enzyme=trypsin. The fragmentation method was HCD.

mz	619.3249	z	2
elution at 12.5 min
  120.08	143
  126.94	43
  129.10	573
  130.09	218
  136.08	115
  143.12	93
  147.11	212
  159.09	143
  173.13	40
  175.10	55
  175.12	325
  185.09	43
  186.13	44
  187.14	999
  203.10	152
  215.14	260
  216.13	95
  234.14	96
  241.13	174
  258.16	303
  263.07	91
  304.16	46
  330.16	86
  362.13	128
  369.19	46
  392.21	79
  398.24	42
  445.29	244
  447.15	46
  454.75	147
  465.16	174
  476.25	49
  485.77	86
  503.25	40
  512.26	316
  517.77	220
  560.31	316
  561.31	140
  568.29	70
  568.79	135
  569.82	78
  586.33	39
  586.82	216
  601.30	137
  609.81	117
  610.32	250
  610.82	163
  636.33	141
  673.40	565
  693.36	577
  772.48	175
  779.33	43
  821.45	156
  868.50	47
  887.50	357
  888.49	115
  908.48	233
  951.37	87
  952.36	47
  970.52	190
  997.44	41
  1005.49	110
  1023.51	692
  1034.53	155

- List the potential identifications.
  - TIDSKGPFGTSK - 0.99

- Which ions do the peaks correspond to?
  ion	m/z
imm(F)	120.08
y1-H2O	129.10
y1-NH3	130.09
y1	147.11
internal-KG	186.13
a2	187.14
b2	215.14
y2-H2O	216.13
y2	234.14
b3	330.16
y4	392.21
y9++	454.75
y10-H2O++	503.25
y10++	512.26
y11++	568.79
precursor-H2O++	610.32
precursor-NH3++	610.82
y6	636.33
y7	693.36
y8	821.45
y9	908.48
y10-H2O	1005.49
y10	1023.51

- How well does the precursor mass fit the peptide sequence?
  Error +0.2 ppm vs. calculated m/z 619.3248.

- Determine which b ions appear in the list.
  b2 and b3.

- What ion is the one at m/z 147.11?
  The ion y1 accounts for m/z 147.11: the last residue (K), charge 1+.